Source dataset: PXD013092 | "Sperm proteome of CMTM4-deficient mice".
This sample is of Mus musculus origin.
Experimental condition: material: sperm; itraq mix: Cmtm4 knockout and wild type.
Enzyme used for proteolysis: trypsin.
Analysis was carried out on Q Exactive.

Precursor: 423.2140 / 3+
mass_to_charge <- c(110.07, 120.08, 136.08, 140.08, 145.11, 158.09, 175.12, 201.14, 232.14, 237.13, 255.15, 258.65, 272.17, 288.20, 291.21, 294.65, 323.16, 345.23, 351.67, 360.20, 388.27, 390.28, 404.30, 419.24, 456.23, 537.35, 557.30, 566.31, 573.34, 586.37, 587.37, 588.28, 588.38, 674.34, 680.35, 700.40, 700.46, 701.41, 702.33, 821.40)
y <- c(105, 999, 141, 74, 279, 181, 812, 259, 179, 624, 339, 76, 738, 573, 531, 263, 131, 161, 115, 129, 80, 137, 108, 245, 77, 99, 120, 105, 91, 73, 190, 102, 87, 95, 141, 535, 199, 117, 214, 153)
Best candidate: [iTRAQ4plex]-RGDDGGFFPR
ID confidence: almost certain, 99%
Chemical formula: C53[13C]3H82N17[15N]O16; Intensity explained: 56%; Bonds covered: 7 of 9; Protein's organism: Mus musculus
Ions assigned:
120.08 → immonium F
145.11 → intact tag
158.09 → y1-NH3
175.12 → y1
237.13 → b3^2
255.15 → y2-NH3
272.17 → y2
294.65 → b4^2
323.16 → b5^2
351.67 → b6^2
419.24 → y3
456.23 → b3-NH3
566.31 → y4
588.28 → b4
674.34 → a6
680.35 → y6
702.33 → b6